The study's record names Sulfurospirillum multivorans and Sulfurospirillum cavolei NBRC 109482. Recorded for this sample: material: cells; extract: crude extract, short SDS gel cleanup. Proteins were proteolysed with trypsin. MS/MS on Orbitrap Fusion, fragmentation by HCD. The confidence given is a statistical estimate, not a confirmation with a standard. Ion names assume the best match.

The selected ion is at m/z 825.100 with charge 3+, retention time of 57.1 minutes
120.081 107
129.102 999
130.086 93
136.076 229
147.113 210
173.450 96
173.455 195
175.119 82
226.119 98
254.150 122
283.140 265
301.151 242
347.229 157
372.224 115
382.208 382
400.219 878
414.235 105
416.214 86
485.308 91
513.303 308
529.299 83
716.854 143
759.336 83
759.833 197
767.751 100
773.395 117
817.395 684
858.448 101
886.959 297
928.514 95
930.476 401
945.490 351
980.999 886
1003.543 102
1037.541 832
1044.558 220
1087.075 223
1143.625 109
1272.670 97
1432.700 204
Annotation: 147.113 is y1 +K, 347.229 is y3 +SI, 817.395 is y7, 945.490 is y8 +K, 1044.558 is y9 +V, 1143.625 is y10 +V, 1272.670 is y11 +E, 1432.700 is y12 +C(cam), 716.854 is y12²⁺, 773.395 is y13²⁺ +I, 858.448 is y15²⁺ +GL, 886.959 is y16²⁺ +G, 930.476 is y17²⁺ +S, 980.999 is y18²⁺ +T, 1037.541 is y19²⁺ +I, 1087.075 is y20²⁺ +V, 767.751 is y21³⁺ +K, 301.151 is b3 +GDK, 400.219 is b4 +V, 513.303 is b5 +I, 928.514 is b10, 129.102 is y1-H2O, 130.086 is y1-NH3, 283.140 is b3-H2O, 382.208 is b4-H2O, 372.224 is a4, 485.308 is a5
Call: GDKVITSGGLIC(cam)EVVKPEEDSIK
Confidence: 99%
PTMs: carbamidomethylation on C12
Monoisotopic mass: 2472.2782 Da
Stretches of unproven order: G1-D2, G9-L10, P17-D20, S21-I22